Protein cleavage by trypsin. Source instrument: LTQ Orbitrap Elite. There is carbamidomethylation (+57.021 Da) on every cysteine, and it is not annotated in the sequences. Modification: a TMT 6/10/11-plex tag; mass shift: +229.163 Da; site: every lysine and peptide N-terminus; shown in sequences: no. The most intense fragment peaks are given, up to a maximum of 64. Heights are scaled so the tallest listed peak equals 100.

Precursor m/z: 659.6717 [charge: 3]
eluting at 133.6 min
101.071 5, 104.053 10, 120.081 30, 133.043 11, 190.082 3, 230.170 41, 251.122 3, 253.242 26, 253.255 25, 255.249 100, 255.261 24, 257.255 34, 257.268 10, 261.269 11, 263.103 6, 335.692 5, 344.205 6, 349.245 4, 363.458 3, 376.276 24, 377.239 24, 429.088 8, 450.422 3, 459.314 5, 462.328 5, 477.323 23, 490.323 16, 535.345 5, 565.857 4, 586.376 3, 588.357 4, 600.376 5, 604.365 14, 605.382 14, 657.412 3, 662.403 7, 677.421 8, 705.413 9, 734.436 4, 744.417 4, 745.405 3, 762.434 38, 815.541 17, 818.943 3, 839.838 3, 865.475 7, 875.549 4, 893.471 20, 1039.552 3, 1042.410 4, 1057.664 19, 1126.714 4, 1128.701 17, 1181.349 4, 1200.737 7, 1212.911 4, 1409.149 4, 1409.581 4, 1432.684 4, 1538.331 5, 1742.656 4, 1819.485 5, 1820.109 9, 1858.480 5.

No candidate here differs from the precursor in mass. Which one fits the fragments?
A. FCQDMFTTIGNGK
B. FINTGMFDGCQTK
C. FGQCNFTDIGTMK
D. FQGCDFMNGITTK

Pick B, FINTGMFDGCQTK. Match counts for b and y ions: 3 for A, 9 for B, 2 for C and 3 for D.

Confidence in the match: firm
Ion assignments: immonium Q (101.071), immonium M (104.053), immonium F (120.081), immonium C(cam) (133.043), whole tag (230.170), a1+ (349.245), y1+ (376.276), b1+ (377.239), y2-H2O+ (459.314), a2+ (462.328), y2+ (477.323), b2+ (490.323), y3-NH3+ (588.357), b3+ (604.365), y3+ (605.382), a4+ (677.421), b4+ (705.413), a5+ (734.436), b5-H2O+ (744.417), b5-NH3+ (745.405), b5+ (762.434), a6+ (865.475), b6+ (893.471)